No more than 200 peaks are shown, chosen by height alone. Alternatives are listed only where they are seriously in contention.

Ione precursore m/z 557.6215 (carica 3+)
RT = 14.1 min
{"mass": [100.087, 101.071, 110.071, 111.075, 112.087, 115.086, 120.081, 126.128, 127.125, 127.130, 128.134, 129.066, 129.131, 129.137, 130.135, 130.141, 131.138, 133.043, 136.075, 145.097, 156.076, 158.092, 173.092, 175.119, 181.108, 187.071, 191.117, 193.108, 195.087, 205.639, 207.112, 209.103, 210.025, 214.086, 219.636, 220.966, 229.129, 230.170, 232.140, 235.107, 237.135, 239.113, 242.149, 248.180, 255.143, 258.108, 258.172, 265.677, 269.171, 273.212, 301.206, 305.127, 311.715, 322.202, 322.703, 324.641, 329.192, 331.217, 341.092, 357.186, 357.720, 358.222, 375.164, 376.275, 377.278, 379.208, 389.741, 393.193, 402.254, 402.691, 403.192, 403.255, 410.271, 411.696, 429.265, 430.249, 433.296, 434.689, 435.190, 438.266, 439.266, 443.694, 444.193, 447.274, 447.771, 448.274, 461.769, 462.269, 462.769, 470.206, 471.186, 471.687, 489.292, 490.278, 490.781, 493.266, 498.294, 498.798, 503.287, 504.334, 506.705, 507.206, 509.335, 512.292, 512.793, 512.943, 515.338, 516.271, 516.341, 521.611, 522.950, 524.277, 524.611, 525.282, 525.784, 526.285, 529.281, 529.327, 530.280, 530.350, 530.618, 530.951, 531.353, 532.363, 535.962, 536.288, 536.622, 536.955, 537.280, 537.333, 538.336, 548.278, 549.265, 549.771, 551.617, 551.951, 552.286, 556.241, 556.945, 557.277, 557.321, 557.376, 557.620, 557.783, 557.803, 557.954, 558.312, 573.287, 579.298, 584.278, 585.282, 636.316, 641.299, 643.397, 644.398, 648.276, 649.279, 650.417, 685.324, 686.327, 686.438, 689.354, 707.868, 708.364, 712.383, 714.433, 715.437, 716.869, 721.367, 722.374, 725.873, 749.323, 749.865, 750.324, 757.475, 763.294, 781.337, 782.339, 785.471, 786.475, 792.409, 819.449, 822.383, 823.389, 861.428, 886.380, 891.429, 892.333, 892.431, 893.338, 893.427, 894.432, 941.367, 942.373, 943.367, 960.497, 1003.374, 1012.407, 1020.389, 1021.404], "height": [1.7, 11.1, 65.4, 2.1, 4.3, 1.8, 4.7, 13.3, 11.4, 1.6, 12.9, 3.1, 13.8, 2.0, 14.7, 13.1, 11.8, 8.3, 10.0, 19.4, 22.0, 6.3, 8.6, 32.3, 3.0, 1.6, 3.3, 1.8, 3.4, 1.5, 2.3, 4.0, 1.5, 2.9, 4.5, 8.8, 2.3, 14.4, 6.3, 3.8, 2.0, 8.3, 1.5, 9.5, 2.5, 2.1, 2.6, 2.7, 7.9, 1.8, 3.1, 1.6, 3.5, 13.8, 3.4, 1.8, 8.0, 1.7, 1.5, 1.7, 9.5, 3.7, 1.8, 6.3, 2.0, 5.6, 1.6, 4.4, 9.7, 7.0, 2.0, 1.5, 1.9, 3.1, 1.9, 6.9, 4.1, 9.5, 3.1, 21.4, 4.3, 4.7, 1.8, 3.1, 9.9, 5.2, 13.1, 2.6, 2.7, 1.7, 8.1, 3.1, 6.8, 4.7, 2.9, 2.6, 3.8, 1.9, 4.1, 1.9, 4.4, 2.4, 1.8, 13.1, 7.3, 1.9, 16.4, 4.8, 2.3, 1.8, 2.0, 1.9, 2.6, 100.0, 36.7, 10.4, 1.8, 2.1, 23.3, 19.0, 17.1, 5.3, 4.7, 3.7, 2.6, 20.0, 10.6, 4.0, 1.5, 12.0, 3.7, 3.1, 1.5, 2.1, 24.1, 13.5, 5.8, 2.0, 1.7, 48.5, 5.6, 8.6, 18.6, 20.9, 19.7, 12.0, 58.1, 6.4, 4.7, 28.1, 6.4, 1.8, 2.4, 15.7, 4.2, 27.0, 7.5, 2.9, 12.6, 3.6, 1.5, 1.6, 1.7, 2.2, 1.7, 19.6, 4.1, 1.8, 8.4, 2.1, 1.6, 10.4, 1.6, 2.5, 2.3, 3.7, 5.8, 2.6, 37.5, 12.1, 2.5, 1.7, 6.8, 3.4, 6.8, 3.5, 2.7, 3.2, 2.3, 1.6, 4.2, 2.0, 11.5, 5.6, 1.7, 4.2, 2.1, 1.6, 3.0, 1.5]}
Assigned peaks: 175.12 [y1]; 648.28 [y5]; 324.64 [y5++]; 749.32 [y6]; 375.16 [y6++]; 886.38 [y7]; 443.69 [y7++]; 331.22 [b1]; 402.25 [b2]; 515.34 [b3]; 643.40 [b4]; 714.43 [b5]; 785.47 [b6]; 461.77 [b7++]; 512.29 [b8++]; 158.09 [y1-NH3]; 584.28 [y5-CH4SO]; 685.32 [y6-CH4SO]; 822.38 [y7-CH4SO]; 411.70 [y7-CH4SO++]; 434.69 [y7-H2O++]; 470.21 [y8-H2O++]; 503.29 [b8-H2O++]; 686.44 [a5]; 757.48 [a6]; 536.29 [precursor-CH4SO+++]; 551.62 [precursor-H2O+++]; 557.62 [precursor+++]; 101.07 [imm Q]; 110.07 [imm H]; 112.09 [imm R-NH3]; 230.17 [whole tag]; 126.13 [tag reporter]; 127.13 [tag reporter]; 127.13 [tag reporter]; 128.13 [tag reporter]; 129.13 [tag reporter]; 129.14 [tag reporter]; 130.14 [tag reporter]; 130.14 [tag reporter]; 131.14 [tag reporter]; 111.08 [imm H 13C]; 403.26 [b2 13C]; 435.19 [y7-H2O++ 13C]; 444.19 [y7++ 13C]; 462.27 [b7++ 13C]; 462.77 [b7++ 13C2]; 512.79 [b8++ 13C]; 516.34 [b3 13C]; 536.62 [precursor-CH4SO+++ 13C]; 536.96 [precursor-CH4SO+++ 13C2]; 551.95 [precursor-H2O+++ 13C]; 552.29 [precursor-H2O+++ 13C2]; 557.95 [precursor+++ 13C]; 585.28 [y5-CH4SO 13C]; 644.40 [b4 13C]; 649.28 [y5 13C]; 686.33 [y6-CH4SO 13C]; 715.44 [b5 13C]; 750.32 [y6 13C]; 786.48 [b6 13C]; 823.39 [y7-CH4SO 13C]
Peptide call: [TMT6plex]-TALQAAHTPNM[Oxidation]DR
Estimated confidence: firm
Alternative assignments: nothing close
PTMs: a TMT 6/10/11-plex tag on the N-terminus and oxidation on M11 | Chemical formula: C66[13C]4H116N21[15N]O23S | Error: +1.1 ppm | Explained intensity: 42% | Bond coverage: 9 of 12 | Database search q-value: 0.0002 | Protein's organism: Oceanidesulfovibrio marinus

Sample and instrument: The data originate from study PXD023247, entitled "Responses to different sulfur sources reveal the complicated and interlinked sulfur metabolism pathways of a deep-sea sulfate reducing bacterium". Source species: Oceanidesulfovibrio marinus. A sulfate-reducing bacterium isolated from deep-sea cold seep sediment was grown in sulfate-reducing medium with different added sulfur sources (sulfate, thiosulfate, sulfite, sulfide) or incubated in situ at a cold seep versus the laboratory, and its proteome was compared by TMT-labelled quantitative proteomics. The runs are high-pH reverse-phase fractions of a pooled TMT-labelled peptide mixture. Conditions of this sample: run type: fraction series; strain: CS1; material: cells. Digestion: trypsin. Peptides were fragmented with HCD and the spectra were recorded on Q Exactive Plus.